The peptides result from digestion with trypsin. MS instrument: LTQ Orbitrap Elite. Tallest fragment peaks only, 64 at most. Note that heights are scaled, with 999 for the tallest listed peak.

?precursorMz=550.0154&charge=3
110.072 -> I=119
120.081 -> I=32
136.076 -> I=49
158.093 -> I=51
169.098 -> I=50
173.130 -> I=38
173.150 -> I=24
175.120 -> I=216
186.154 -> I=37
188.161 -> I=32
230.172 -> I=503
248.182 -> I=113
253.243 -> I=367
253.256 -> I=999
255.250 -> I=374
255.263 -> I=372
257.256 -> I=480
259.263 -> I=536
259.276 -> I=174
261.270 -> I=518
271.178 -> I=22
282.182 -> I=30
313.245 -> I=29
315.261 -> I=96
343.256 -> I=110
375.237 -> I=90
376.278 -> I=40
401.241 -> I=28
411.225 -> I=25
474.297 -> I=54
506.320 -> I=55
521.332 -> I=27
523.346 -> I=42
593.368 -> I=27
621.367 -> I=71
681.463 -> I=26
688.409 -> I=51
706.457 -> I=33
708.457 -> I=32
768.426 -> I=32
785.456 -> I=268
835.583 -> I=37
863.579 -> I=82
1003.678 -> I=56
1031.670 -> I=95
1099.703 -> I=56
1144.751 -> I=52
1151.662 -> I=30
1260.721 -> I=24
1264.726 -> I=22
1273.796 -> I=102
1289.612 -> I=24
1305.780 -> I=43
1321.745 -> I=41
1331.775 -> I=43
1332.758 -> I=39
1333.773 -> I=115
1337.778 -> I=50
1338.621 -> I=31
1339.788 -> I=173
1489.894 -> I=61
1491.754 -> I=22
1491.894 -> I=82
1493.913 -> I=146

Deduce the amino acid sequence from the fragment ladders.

Precursor record: m/z 550.0154 | charge 3+ | neutral mass 1647.024 Da.

y fragments, read from the C-terminus, starting with one water and one proton (19.018):
y1 175.120: +156.102 = R
y3 375.237: +200.117 = perhaps L/I + S, or T + V (order unknown)
y ion 688.409: +313.172 = residues left unassigned
y ion 785.456: +97.047 = P
y ion 1305.780: +520.324 = perhaps K(+229.16) + Y (order unknown)
Remaining mass between the last y ion and MH+: 342.25 = L/I with the terminal +229.16

b fragments, read from the N-terminus, starting with one proton (1.007):
b1 343.256: +342.249 = L/I with the terminal +229.16
b2 506.320: +163.064 = Y
b3 863.579: +357.259 = K(+229.16)
b5 1031.670: +168.091 = perhaps A + P (order unknown)
b6 1144.751: +113.081 = L/I
b7 1273.796: +129.045 = E
From the end of the b ladder to the whole peptide (MH+, less water): 356.23 = residues left unassigned

b 1031.670 plus y 688.409 differs from the neutral mass plus two protons by 71.04 = A

Partial sequence: (tmt)-LYK(tmt)PALE<200.117>R. Each L may be isoleucine.

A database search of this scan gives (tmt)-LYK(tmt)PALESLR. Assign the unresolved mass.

- SL: calculated 200.116, observed 200.117
Whole peptide: calculated 1647.013 Da, measured 1647.024.

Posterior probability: 0.99
Matched peaks: 136.076 imm. Y | 158.093 y1-17 | 175.120 y1 | 230.172 tag ion | 271.178 y2-17 | 315.261 a1 | 343.256 b1 | 375.237 y3 | 506.320 b2 | 688.409 y6 | 768.426 y7-17 | 785.456 y7 | 835.583 a3 | 863.579 b3 | 1003.678 a5 | 1031.670 b5 | 1144.751 b6 | 1273.796 b7 | 1305.780 y9